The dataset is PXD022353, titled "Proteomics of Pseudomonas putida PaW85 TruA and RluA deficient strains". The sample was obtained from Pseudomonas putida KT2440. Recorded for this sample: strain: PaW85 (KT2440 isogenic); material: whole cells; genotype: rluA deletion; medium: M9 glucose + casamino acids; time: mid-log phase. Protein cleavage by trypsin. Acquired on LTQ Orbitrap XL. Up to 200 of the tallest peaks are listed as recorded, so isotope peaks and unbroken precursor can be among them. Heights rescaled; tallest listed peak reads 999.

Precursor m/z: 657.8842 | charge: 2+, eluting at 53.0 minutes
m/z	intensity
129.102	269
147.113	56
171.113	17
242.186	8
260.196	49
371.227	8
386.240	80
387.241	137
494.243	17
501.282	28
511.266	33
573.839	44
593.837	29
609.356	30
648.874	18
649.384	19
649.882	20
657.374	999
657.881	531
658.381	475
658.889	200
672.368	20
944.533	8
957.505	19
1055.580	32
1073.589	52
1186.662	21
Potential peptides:
1. KLEEAGAKVELK - 0.90
PTMs: none
Calculated mass: 1313.7555 Da
Precursor mass error: -1.2 ppm
Matched intensity: 55%
Cleavages seen: 5 of 11
Organism: Pseudomonas putida
Observed mass: 1313.754 Da
Order not fixed by the main ion series: E4-E10
Ions assigned: y_1-H2O at 129.102 | y_1 at 147.113 | b_2 at 242.186 | y_2 at 260.196 | b_3 at 371.227 | y_11 2+ at 593.837 | parent-H2O 2+ at 648.874 | parent 2+ at 657.881 | parent 2+ 13C at 658.381 | parent 2+ 13C2 at 658.889 | y_9 at 944.533 | b_10 at 1055.580 | y_10 at 1073.589 | y_11 at 1186.662